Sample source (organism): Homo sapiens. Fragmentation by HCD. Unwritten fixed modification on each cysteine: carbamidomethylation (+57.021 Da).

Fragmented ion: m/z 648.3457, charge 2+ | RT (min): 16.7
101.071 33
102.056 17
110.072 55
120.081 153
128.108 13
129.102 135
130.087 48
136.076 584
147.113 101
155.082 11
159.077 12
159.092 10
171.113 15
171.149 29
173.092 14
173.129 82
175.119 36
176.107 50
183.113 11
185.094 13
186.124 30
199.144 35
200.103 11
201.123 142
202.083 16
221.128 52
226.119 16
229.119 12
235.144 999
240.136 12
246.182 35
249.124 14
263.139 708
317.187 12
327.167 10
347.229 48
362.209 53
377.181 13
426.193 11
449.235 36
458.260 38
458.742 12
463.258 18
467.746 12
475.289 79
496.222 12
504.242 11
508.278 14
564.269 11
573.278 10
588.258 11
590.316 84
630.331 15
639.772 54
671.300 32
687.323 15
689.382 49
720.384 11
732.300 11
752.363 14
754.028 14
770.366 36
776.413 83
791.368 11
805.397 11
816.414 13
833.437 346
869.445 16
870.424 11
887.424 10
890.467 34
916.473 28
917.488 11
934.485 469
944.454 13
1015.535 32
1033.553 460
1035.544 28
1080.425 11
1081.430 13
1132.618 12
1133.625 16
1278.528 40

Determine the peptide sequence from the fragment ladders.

Precursor: m/z 648.3457; charge: 2+; neutral mass: 1294.677 Da.

y ladder (C-terminus first), start = water + proton (19.018):
y1 147.113: +128.095 = K
y2 246.182: +99.069 = V
y3 347.229: +101.047 = T
y4 475.289: +128.060 = Q
y5 590.316: +115.027 = D
y6 689.382: +99.066 = V
y7 776.413: +87.031 = S
y8 833.437: +57.024 = G
y9 934.485: +101.048 = T
y10 1033.553: +99.068 = V
y11 1132.618: +99.065 = V
Step from the final y ion to the whole peptide (MH+): 163.07 = Y

b series from the N-terminal end, starting value H+ (1.007):
b2 263.139: +262.132 = maybe V + Y; order not shown
b3 362.209: +99.070 = V
b4 463.258: +101.049 = T

YVVTGSVDQTVK is the matched peptide, and its calculated mass is 1294.677 Da.

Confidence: very strong
Peak labels:
* 235.144 = a2+
* 263.139 = b2+
* 136.076 = immonium Y
* 934.485 = y9+
* 1033.553 = y10+
* 833.437 = y8+
* 201.123 = internal VT
* 129.102 = y1-H2O+
* 147.113 = y1+
* 590.316 = y5+
* 776.413 = y7+
* 173.129 = internal VT-CO
* 475.289 = y4+
* 362.209 = b3+
* 689.382 = y6+
* 347.229 = y3+
* 130.087 = y1-NH3+
* 458.260 = y4-NH3+
* 199.144 = internal VV
* 246.182 = y2+
* 101.071 = immonium Q
* 1015.535 = y10-H2O+
* 171.149 = internal VV-CO
* 916.473 = y9-H2O+
* 463.258 = b4+
* 1133.625 = y11+ iso1
* 508.278 = y10-H2O++
* 816.414 = y8-NH3+
* 467.746 = y9++
* 1132.618 = y11+
* 458.742 = y9-H2O++
* 159.077 = internal TG
* 183.113 = internal VT-H2O